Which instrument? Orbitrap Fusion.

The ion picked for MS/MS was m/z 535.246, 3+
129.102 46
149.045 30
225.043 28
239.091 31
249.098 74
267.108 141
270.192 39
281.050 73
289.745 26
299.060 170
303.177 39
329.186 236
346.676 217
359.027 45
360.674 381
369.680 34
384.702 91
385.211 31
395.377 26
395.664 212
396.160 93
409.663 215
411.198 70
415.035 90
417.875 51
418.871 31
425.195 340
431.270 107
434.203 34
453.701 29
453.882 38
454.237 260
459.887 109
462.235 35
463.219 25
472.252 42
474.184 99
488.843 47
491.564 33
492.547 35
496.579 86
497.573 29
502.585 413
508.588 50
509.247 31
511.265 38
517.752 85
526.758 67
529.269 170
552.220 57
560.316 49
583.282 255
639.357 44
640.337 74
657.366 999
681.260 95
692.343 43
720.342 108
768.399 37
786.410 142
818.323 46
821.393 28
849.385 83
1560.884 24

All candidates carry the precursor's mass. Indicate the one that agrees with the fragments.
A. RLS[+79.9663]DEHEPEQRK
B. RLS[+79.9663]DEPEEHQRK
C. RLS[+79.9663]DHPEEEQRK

A, that is, RLS[+79.9663]DEHEPEQRK.

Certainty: 99%
Peak assignments: 657.366 = y5; 502.585 = precursor-H3PO4^3+; 360.674 = b6-H3PO4^2+; 425.195 = b7-H3PO4^2+; 454.237 = b4-H3PO4; 583.282 = b5-H3PO4; 329.186 = y5^2+; 409.663 = b6^2+; 786.410 = y6; 267.108 = int(EH); 720.342 = b6-H3PO4; 431.270 = y3; 474.184 = b7^2+; 681.260 = b5; 384.702 = y6-H2O^2+; 517.752 = y8-H2O^2+; 849.385 = b7-H3PO4; 640.337 = y5-NH3; 249.098 = int(EH-H2O); 526.758 = y8^2+; 552.220 = b4; 560.316 = y4; 129.102 = y1-H2O; 818.323 = b6; 639.357 = y5-H2O; 270.192 = b2; 511.265 = int(PEQR); 768.399 = y6-H2O; 462.235 = y7^2+; 385.211 = y6-H2O^2+ 13C